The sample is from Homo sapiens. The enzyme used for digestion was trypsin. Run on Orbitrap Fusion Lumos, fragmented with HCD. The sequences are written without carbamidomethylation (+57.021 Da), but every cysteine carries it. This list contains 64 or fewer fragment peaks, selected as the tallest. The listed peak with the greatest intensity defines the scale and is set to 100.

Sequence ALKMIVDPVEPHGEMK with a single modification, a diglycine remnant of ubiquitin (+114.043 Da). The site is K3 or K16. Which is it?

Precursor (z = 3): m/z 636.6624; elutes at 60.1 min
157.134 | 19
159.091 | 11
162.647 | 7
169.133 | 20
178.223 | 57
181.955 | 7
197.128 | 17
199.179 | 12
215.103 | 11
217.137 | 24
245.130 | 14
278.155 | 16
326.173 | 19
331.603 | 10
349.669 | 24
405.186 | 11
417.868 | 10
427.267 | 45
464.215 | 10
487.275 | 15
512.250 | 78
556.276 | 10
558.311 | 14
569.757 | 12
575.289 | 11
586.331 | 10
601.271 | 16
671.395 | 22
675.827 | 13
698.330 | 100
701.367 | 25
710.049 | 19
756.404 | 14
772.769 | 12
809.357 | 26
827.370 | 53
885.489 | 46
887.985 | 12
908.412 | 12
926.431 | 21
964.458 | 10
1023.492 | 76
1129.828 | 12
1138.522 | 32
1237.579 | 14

It is K3, and not K16, that fits y9²⁺ at 512.250, y6 at 698.330 and y9 at 1023.492. With the modification at K3, the peptide reads ALK[GG]MIVDPVEPHGEMK.

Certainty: 0.99
Peak identities: 157.134 (a2), 169.133 (PV-CO internal), 197.128 (PV internal), 215.103 (VD internal), 217.137 (MI-CO internal), 245.130 (MI internal), 278.155 (y2), 326.173 (PVE internal), 349.669 (y6²⁺), 405.186 (y7-H2O²⁺), 427.267 (b3), 464.215 (y4), 512.250 (y9²⁺), 558.311 (b4), 569.757 (y10²⁺), 575.289 (y14³⁺), 601.271 (y5), 671.395 (b5), 675.827 (y12²⁺), 698.330 (y6), 809.357 (y7-H2O), 827.370 (y7), 885.489 (b7), 908.412 (y8-H2O), 926.431 (y8), 1023.492 (y9), 1138.522 (y10), 1237.579 (y11)